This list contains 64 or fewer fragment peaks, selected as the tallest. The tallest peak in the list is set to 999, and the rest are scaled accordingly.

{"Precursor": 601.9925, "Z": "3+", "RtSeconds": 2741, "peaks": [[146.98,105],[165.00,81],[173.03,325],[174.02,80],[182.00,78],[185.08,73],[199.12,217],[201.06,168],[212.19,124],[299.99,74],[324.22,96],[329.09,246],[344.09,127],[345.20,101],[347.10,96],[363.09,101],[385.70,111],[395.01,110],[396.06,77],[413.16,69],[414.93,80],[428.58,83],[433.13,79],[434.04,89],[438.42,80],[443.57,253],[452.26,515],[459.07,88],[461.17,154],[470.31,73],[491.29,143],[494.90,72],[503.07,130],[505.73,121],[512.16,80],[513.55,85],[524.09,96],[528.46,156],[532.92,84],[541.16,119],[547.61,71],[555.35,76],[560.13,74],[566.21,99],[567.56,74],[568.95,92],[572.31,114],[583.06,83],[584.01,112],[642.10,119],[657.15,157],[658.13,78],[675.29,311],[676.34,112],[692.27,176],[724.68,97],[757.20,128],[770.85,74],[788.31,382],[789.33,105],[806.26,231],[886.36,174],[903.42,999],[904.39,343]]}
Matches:
- M(ox)KALQSLIPNSNKTDK | 99%
Mods: oxidation on M1 | Formula: C76H134N22O26S | Calculated mass: 1802.9560 Da | Intensity explained: 43% | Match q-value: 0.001
Ions assigned:
ion	m/z
y1	146.98
y3²⁺	182.00
b3-H2O	329.09
b3	347.10
y3	363.09
y8²⁺	452.26
y4	491.29
b6	675.29
b6 13C	676.34
y6	692.27
b7	788.31
y7	806.26
y8-NH3	886.36
y8	903.42
y8 13C	904.39

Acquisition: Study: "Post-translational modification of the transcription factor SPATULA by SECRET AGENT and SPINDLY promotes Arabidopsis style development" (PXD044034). Species: Arabidopsis thaliana. Recorded for this sample: material: inflorescence. Digestion protease: trypsin. Tandem mass spectra were obtained on Orbitrap Fusion by means of HCD fragmentation. Low-resolution MS/MS; allow 0.5 m/z on fragment masses.